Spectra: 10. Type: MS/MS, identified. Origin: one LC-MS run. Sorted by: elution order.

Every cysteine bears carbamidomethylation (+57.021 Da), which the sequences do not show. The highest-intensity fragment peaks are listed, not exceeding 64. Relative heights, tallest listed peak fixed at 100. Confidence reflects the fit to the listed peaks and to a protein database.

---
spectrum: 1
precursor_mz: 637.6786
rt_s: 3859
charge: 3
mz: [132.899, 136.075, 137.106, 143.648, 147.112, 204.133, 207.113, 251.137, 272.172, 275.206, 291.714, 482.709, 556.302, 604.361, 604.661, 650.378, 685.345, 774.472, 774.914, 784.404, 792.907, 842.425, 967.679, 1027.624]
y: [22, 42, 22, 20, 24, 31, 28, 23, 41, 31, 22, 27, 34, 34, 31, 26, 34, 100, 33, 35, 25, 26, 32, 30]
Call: SFKYTEQGPVGLLTDKK
Est. probability: 90%
Share of listed intensity explained: 42% | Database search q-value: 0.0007
Matched peaks: 136.075 Imm-Y, 147.112 y1, 207.113 a2, 275.206 y2, 604.361 y5, 774.472 y7, 774.914 y14²⁺, 1027.624 y10

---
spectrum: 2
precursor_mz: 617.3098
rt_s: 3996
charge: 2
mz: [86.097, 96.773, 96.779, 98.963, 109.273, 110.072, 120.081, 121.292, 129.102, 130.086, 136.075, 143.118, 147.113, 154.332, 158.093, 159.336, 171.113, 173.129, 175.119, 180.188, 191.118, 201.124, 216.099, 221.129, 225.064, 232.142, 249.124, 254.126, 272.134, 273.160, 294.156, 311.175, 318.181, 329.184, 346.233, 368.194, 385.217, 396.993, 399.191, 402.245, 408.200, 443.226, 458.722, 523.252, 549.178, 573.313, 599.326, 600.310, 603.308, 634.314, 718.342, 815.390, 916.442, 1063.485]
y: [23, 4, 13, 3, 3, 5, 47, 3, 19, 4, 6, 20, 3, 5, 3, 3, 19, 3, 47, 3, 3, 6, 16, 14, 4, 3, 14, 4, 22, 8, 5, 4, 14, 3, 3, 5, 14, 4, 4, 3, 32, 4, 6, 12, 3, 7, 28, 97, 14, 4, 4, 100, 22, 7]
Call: VAFTPDEEIGR
Est. probability: 99%
Share of listed intensity explained: 56% | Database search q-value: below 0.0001
Matched peaks: 86.097 Imm-L/I, 120.081 Imm-F, 143.118 a2, 158.093 y1-NH3, 171.113 b2, 175.119 y1, 221.129 internal FT-CO, 232.142 y2, 249.124 internal FT, 318.181 b3, 399.191 y7-H2O²⁺, 408.200 y7²⁺, 458.722 y8²⁺, 523.252 y9-H2O²⁺, 603.308 y5, 718.342 y6, 815.390 y7, 916.442 y8, 1063.485 y9

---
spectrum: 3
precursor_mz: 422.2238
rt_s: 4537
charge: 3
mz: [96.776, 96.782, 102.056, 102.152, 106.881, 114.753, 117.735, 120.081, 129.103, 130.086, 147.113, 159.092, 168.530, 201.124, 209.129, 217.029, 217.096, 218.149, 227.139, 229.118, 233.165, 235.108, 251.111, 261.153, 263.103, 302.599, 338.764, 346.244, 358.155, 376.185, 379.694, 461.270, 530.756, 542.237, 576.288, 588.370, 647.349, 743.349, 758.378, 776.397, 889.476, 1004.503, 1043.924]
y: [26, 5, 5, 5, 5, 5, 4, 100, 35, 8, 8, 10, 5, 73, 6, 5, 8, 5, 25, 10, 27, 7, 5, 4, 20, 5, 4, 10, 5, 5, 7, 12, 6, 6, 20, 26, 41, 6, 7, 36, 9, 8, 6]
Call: IFDLEWDKAK
Est. probability: 99%
Share of listed intensity explained: 73% | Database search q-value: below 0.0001
Matched peaks: 102.056 Imm-E, 120.081 Imm-F, 129.103 y1-H2O, 130.086 y1-NH3, 147.113 y1, 159.092 Imm-W, 201.124 y2-NH3, 218.149 y2, 229.118 internal DL, 233.165 a2, 235.108 internal FD-CO, 263.103 internal FD, 346.244 y3, 376.185 b3, 379.694 y6-H2O²⁺, 461.270 y4, 576.288 y9²⁺, 647.349 y5, 758.378 y6-H2O, 776.397 y6, 889.476 y7, 1004.503 y8

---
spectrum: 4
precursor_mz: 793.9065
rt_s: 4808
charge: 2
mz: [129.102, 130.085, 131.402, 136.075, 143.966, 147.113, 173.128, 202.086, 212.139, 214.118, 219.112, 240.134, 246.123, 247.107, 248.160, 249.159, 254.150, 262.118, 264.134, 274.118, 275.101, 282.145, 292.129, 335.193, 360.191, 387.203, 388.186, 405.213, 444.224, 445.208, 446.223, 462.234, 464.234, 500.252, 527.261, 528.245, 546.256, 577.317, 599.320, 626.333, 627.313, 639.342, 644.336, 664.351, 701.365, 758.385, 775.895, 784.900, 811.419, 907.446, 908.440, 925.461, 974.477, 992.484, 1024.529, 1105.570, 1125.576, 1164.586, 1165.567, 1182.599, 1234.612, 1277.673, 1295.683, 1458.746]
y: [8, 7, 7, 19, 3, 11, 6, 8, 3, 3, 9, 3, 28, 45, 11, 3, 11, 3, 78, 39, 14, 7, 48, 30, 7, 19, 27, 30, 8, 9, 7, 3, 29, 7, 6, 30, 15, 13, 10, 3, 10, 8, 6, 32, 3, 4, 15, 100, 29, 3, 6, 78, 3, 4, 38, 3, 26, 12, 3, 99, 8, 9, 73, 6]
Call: QYLGTVNFSIESTK
Est. probability: 99%
Share of listed intensity explained: 81% | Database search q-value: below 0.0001
Matched peaks: 129.102 y1-H2O, 130.085 y1-NH3, 136.075 Imm-Y, 147.113 y1, 214.118 internal VN, 248.160 y2, 262.118 internal NF, 264.134 a2, 274.118 b2-H2O, 275.101 b2-NH3, 292.129 b2, 335.193 y3, 387.203 b3-H2O, 388.186 b3-NH3, 405.213 b3, 444.224 b4-H2O, 445.208 b4-NH3, 446.223 y4-H2O, 462.234 b4, 464.234 y4, 546.256 b5-NH3, 577.317 y5, 639.342 y12-H2O²⁺, 644.336 b6-H2O, 664.351 y6, 758.385 b7-H2O, 784.900 precursor-H2O²⁺, 811.419 y7, 907.446 y8-H2O, 908.440 y8-NH3, 925.461 y8, 992.484 b9-H2O, 1024.529 y9, 1105.570 b10-H2O, 1125.576 y10, 1164.586 y11-H2O, 1165.567 y11-NH3, 1182.599 y11, 1234.612 b11-H2O, 1277.673 y12-H2O, 1295.683 y12, 1458.746 y13

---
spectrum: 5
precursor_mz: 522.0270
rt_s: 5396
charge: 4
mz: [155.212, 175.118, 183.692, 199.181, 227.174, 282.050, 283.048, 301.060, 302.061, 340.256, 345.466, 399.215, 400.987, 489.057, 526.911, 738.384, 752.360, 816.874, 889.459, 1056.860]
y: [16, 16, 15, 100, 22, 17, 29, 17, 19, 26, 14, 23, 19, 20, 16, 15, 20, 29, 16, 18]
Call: LLLIEDDESLFHEIKDR
Est. probability: 90%
Share of listed intensity explained: 54% | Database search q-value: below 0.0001
Matched peaks: 175.118 y1, 199.181 a2, 227.174 b2, 340.256 b3, 399.215 y6²⁺, 752.360 y12²⁺, 816.874 y13²⁺, 889.459 b15-H2O²⁺

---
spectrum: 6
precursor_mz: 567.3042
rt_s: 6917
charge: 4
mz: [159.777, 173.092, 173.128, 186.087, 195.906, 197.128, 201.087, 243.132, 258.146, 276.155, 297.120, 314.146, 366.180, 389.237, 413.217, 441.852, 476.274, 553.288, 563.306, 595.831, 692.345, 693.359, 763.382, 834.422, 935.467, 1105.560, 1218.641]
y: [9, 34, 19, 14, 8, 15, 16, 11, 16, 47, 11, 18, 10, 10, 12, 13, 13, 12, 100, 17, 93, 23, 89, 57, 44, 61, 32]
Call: ANQVLVHIDDLLTAAESSIEK
Est. probability: 99%
Share of listed intensity explained: 87% | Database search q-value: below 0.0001
Matched peaks: 173.092 internal TA, 186.087 b2, 201.087 internal AE, 243.132 internal IE, 258.146 y2-H2O, 276.155 y2, 297.120 b3-NH3, 314.146 b3, 366.180 internal HID, 389.237 y3, 413.217 b4, 476.274 y4, 553.288 b10²⁺, 563.306 y5, 692.345 y6, 763.382 y7, 834.422 y8, 935.467 y9, 1105.560 b10, 1218.641 b11

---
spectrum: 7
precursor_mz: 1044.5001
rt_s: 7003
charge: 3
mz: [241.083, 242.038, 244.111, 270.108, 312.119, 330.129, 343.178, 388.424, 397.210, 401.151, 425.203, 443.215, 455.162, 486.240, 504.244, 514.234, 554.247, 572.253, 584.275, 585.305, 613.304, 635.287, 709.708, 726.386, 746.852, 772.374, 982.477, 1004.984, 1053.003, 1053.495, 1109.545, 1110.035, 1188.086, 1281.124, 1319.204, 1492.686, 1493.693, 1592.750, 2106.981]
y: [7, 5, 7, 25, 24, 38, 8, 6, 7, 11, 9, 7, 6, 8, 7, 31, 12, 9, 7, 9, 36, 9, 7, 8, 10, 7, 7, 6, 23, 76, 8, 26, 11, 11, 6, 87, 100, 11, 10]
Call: EEALEWGVLPGDMIVPHFEFTVMNNEK
Est. probability: 90%
Share of listed intensity explained: 69% | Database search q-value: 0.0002
Matched peaks: 241.083 b2-H2O, 244.111 y4-NH3²⁺, 270.108 internal PGD, 312.119 b3-H2O, 330.129 b3, 343.178 internal WGV, 401.151 internal PGDM, 425.203 b4-H2O, 443.215 b4, 486.240 y4-H2O, 504.244 y4, 514.234 internal PGDMI, 554.247 b5-H2O, 572.253 b5, 613.304 internal PGDMIV, 635.287 y5, 746.852 y12²⁺, 982.477 y8, 1053.003 y18²⁺, 1109.545 y19²⁺, 1492.686 y12, 1493.693 y12 iso1

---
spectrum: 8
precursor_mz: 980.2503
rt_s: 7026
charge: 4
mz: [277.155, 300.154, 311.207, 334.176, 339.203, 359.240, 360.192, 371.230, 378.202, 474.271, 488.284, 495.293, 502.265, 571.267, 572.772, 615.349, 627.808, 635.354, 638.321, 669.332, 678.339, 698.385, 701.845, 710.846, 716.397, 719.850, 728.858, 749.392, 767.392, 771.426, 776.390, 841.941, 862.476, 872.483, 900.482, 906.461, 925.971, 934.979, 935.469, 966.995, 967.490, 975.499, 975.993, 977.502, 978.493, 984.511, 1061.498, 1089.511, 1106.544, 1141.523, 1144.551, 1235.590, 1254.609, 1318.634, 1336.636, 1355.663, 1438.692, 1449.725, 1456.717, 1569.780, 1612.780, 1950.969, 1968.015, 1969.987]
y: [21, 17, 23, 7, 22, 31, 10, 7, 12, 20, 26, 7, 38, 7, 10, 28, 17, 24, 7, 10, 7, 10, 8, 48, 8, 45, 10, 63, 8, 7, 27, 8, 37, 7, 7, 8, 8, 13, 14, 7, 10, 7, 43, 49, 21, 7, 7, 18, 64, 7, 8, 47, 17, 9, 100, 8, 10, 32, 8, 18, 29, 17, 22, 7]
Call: YLTAGESHGPQLTTIIEGVPAGLYITEEDINFELAR
Est. probability: 99%
Share of listed intensity explained: 82% | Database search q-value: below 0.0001
Matched peaks: 277.155 b2, 300.154 internal IEG, 334.176 internal GLY, 339.203 internal PQL, 359.240 y3, 360.192 b3-H2O, 378.202 b3, 488.284 y4, 502.265 internal PAGLY, 571.267 b11²⁺, 615.349 internal PAGLYI, 627.808 b12²⁺, 635.354 y5, 669.332 b13-H2O²⁺, 678.339 b13²⁺, 719.850 b14-H2O²⁺, 728.858 b14²⁺, 749.392 y6, 776.390 b15-H2O²⁺, 841.941 b16²⁺, 862.476 y7, 906.461 b17²⁺, 925.971 b18-H2O²⁺, 934.979 b18²⁺, 966.995 y17-H2O²⁺, 967.490 y17-NH3²⁺, 975.499 b19-H2O²⁺, 975.993 y17²⁺, 977.502 y8, 984.511 b19²⁺, 1089.511 y9-NH3, 1106.544 y9, 1141.523 b11, 1235.590 y10, 1254.609 b12, 1318.634 y11-H2O, 1336.636 y11, 1355.663 b13, 1438.692 b14-H2O, 1449.725 y12, 1456.717 b14, 1569.780 b15, 1612.780 y13, 1950.969 y17, 1968.015 b19

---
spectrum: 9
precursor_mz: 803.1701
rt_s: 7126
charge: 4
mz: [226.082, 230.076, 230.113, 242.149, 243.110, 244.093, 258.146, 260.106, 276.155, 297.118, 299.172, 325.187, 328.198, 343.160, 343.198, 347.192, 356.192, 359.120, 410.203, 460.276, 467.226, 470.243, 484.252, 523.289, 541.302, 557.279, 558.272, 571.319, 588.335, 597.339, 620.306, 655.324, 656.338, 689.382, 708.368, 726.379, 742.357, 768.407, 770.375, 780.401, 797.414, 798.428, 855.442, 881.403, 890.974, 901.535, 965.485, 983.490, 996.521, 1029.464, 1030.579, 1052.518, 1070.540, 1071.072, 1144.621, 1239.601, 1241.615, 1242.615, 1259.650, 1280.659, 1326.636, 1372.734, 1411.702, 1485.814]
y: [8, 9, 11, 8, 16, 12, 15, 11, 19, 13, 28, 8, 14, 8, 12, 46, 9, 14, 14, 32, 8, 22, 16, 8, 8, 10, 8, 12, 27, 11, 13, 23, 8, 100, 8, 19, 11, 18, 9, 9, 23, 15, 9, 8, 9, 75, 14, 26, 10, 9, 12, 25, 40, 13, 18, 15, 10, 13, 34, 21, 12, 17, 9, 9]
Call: GQGIQLEAWSPLMQGQLLDNEVLTQIAEK
Est. probability: 99%
Share of listed intensity explained: 74% | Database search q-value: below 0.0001
Matched peaks: 226.082 b3-NH3, 230.076 internal DN, 230.113 internal TQ, 242.149 internal IQ, 243.110 b3, 244.093 internal NE, 258.146 y2-H2O, 260.106 internal MQ, 276.155 y2, 299.172 internal QGI, 325.187 internal LTQ-H2O, 328.198 a4, 343.160 internal LDN, 343.198 internal LTQ, 347.192 y3, 356.192 b4, 359.120 internal DNE, 460.276 y4, 467.226 b5-NH3, 470.243 internal PLMQ, 484.252 b5, 588.335 y5, 597.339 b6, 655.324 internal PLMQGQ, 689.382 y6, 708.368 b7-H2O, 726.379 b7, 797.414 b8, 798.428 y14-H2O²⁺, 890.974 y16-H2O²⁺, 901.535 y8, 983.490 b9, 1030.579 y9, 1052.518 b10-H2O, 1144.621 y10, 1242.615 y11-NH3, 1259.650 y11, 1280.659 b12, 1372.734 y12, 1411.702 b13, 1485.814 y13

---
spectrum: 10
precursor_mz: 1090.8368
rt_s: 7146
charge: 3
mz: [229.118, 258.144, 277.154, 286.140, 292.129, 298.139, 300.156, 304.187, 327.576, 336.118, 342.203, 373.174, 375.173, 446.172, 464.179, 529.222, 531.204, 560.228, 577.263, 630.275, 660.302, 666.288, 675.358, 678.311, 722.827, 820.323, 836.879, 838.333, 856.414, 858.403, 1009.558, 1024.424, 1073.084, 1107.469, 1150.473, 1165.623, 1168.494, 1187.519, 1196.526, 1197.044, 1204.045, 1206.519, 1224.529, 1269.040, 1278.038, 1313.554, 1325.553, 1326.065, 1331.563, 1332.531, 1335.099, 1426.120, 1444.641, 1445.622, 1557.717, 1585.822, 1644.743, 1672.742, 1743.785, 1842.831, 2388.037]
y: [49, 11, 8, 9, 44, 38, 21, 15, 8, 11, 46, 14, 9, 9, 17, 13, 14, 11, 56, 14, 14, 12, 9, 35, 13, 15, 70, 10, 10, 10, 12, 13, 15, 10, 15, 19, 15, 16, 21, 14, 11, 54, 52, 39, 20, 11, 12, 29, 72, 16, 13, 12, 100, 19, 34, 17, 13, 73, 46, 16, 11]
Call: GDYQLTCWTVPAEMSDLHADTYIIDAVSV
Est. probability: 90%
Share of listed intensity explained: 41% | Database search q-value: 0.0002
Matched peaks: 258.144 internal AVS, 286.140 internal DAV, 298.139 internal PAE, 300.156 internal IDA, 304.187 y3, 336.118 b3, 342.203 internal IID, 373.174 internal DAVS, 375.173 internal LTC, 446.172 b4-H2O, 464.179 b4, 560.228 b5-NH3, 577.263 b5, 660.302 b6-H2O, 678.311 b6, 820.323 b7-H2O, 838.333 b7, 1024.424 b8, 1107.469 b9-H2O, 1187.519 b21-H2O²⁺, 1196.526 b21²⁺, 1206.519 b10-H2O, 1224.529 b10, 1269.040 b22-H2O²⁺, 1278.038 b22²⁺, 1326.065 b23-NH3²⁺

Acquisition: Organisms in this study: Escherichia coli and Bacillus subtilis subsp. subtilis 6051-HGW. Benchmark for protein-based stable isotope probing: Escherichia coli and Bacillus subtilis pure cultures were grown to saturation labeling with glucose in which 0 to 10% was replaced by single-carbon labeled 13C2 glucose (eight levels, triplicate cultures). Proteomes were measured to test algorithms estimating 13C content of peptides. The protease here was trypsin. Spectra were recorded on Q Exactive Plus using HCD fragmentation.